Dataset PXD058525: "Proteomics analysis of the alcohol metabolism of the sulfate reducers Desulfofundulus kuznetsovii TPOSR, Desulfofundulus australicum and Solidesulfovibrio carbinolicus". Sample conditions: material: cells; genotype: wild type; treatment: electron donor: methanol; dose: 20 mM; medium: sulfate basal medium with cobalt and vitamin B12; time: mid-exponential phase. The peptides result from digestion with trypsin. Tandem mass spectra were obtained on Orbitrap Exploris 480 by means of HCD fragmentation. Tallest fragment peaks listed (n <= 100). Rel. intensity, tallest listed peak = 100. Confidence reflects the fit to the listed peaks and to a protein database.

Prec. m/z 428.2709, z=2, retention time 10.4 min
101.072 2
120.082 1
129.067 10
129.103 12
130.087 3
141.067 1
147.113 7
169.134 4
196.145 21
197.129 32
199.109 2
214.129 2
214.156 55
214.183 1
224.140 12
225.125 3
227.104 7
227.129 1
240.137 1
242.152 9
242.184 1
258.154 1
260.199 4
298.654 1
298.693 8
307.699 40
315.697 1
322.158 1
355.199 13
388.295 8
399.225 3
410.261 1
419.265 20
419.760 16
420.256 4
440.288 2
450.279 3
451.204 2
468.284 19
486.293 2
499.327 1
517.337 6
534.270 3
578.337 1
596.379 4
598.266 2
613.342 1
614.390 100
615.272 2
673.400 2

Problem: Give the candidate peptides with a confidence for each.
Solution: QIPEKIK
Reliability: 99%

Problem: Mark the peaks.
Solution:
a1 101.072
y1-H2O 129.103
y1-NH3 130.087
y1 147.113
int(PE-CO) 199.109
a2 214.156
b2-H2O 224.140
b2-NH3 225.125
int(PE) 227.104
b2 242.152
y2 260.199
y5-H2O^2 298.693
y5^2 307.699
int(PEK) 355.199
y3 388.295
precursor-H2O^2 419.265
precursor-NH3^2 419.760
int(IPEK) 468.284
y4-H2O 499.327
y4 517.337
b5-H2O 578.337
y5-H2O 596.379
y5 614.390

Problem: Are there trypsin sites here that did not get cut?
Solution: 1, located after K5.

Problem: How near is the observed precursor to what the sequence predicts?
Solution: m/z (calc) = 428.2686; error = +5.5 ppm.